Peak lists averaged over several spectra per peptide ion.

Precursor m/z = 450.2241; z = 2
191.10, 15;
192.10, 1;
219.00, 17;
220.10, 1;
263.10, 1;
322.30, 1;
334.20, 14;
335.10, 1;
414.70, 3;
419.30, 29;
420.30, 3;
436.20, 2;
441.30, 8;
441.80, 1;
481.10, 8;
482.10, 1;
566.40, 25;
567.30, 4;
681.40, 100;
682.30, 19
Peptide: AFDFPFR
Probability correct: 99%
Mods: none
Elemental formula: C45H58N10O10
Explained intensity: 93%
From protein: Large ribosomal subunit protein uL5 (rplE, P62399)
Location: 172-178
Organism: Escherichia coli
Order taken from the database: F6-R7
Peak assignments: 322.30 (y2), 419.30 (y3), 566.40 (y4), 681.40 (y5), 414.70 (y6++), 219.00 (b2), 334.20 (b3), 191.10 (a2), 441.30 (parent-H2O++), 420.30 (y3 13C), 567.30 (y4 13C), 682.30 (y5 13C)

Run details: The sample originates from Escherichia coli. Fragmentation technique: CID. Fragment tolerance: 0.5 m/z.